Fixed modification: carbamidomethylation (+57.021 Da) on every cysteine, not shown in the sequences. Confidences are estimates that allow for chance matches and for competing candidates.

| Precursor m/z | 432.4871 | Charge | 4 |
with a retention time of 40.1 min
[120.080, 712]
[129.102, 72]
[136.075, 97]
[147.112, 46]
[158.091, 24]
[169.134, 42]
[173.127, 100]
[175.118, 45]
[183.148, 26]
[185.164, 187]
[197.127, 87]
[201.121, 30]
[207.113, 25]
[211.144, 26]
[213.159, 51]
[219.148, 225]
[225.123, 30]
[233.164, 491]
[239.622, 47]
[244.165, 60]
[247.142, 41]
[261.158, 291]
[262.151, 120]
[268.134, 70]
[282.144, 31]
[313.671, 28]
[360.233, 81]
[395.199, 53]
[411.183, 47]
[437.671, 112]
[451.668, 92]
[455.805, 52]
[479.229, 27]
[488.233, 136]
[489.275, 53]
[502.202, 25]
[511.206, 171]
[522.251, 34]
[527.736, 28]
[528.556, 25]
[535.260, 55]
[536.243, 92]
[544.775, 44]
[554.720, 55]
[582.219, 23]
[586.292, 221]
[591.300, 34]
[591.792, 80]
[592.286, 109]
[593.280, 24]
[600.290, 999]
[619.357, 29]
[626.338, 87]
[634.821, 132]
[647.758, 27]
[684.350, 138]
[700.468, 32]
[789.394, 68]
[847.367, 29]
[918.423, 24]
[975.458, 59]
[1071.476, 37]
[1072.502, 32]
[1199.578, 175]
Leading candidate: VFIVPT[Dehydrated]LGEYHEGRK (0.90)
Share of listed intensity explained: 34%
Backbone bonds with an ion: 10 of 14
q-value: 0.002
Source protein: Prion-like-(Q/N-rich)-domain-bearing protein (pqn-27, O02238)
Location: 287-301
Species: Caenorhabditis elegans
Annotation:
imm. F	120.080
y(1)-H2O	129.102
imm. Y	136.075
y(1)	147.112
a(2)	219.148
b(2)	247.142
y(5)++	313.671
y(6)++	395.199
y(8)-H2O++	479.229
y(8)++	488.233
y(4)	489.275
y(9)++	544.775
y(10)++	586.292
y(5)	626.338
y(11)++	634.821
b(12)++	684.350
y(6)	789.394
y(8)	975.458

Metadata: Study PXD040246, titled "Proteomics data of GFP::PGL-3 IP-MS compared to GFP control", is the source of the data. The sample was prepared from Caenorhabditis elegans. Recorded for this sample: material: embryos; treatment: heat stress (26 °C); extract: GFP-Trap immunoprecipitation. Digested with trypsin. Peptides were fragmented with HCD and the spectra were recorded on Orbitrap Exploris 480.